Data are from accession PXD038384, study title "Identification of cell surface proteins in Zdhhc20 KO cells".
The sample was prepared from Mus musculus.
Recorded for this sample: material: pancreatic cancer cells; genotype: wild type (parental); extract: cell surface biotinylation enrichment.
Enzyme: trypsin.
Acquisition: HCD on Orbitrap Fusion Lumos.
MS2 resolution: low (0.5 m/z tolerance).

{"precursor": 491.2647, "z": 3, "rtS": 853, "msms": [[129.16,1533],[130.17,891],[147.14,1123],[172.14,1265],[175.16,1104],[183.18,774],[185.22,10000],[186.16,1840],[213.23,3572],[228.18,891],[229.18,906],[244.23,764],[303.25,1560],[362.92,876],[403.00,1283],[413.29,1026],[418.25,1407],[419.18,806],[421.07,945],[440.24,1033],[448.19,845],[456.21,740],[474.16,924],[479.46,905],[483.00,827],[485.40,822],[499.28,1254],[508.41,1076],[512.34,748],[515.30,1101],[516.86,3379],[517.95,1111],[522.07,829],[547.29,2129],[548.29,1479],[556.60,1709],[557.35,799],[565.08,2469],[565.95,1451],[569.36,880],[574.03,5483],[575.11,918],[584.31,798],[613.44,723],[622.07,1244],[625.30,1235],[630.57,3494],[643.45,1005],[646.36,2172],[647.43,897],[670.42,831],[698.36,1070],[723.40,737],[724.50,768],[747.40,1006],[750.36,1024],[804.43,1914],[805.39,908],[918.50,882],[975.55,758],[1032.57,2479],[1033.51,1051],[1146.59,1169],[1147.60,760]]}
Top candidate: LVINGGNGTVEDRK
Estimated confidence: 99%
Alternatives: none
PTMs: none
Elemental formula: C61H106N20O22
Calculated mass: 1470.7791 Da
Share of listed intensity explained: 55%
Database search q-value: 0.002
Species: Mus musculus
Neutral mass: 1470.772 Da
Peak annotations:
mz,ion
147.14,y1+
303.25,y2+
418.25,y3+
547.29,y4+
646.36,y5+
747.40,y6+
804.43,y7+
403.00,y7++
918.50,y8+
975.55,y9+
1032.57,y10+
516.86,y10++
1146.59,y11+
574.03,y11++
630.57,y12++
213.23,b2+
440.24,b4+
129.16,y1-H2O+
185.22,a2+
485.40,p-H2O+++
647.43,y5+ iso1
805.39,y7+ iso1
1033.51,y10+ iso1
1147.60,y11+ iso1